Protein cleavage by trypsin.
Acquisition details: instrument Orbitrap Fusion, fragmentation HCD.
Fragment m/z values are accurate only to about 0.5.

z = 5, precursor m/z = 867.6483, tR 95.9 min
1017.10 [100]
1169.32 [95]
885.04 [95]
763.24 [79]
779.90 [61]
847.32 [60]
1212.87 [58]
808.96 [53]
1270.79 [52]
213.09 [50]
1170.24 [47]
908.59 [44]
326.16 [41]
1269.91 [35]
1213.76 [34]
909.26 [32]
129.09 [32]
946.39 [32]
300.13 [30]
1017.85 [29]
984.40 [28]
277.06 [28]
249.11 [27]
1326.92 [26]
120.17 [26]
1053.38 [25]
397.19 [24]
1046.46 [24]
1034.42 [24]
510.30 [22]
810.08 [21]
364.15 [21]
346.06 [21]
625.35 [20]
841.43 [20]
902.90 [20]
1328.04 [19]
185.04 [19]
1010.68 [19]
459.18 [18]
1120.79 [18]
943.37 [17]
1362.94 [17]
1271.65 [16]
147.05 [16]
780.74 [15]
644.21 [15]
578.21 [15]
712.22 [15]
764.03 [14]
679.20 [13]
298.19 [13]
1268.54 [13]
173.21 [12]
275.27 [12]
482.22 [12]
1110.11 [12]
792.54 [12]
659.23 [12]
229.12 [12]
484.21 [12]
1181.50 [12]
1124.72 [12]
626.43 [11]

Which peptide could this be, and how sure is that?
* FESITTNGDSFSPDLALDSPGTDHFVIIAQLKEEVATLKK | 99%

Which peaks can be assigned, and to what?
y1 +K 147.05 | y2 +K 275.27 | y6 659.23 | y14++ 792.54 | y20++ 1120.79 | y21++ +P 1169.32 | y21+++ 779.90 | y22++ +S 1212.87 | y22+++ 808.96 | y23+++ +D 847.32 | y24+++ +L 885.04 | y25+++ +A 908.59 | y26+++ +L 946.39 | y28+++ +PD 1017.10 | b2 +FE 277.06 | b3 +S 364.15 | b5 +IT 578.21 | b6 +T 679.20 | y1-H2O 129.09 | b3-H2O 346.06 | b10-H2O 1034.42 | b12-H2O 1268.54 | a2 249.11 | b4-H2O or y8++ 459.18 | b11-H2O or y33+++ 1181.50 | y24++ or b25++ 1326.92 | imm. F 120.17

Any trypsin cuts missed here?
It contains 2, located after K32 and K39.

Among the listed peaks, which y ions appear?
y1, y2, y6, y14, y20, y21, y22, y23, y24, y25, y26 and y28.

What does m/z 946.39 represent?
Peak m/z 946.39 -> y26+++: the last 26 residues (LALDSPGTDHFVIIAQLKEEVATLKK), charge 3+.

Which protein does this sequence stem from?
Protein FAM76A (Fam76a, Q922G2), residues 191 to 230.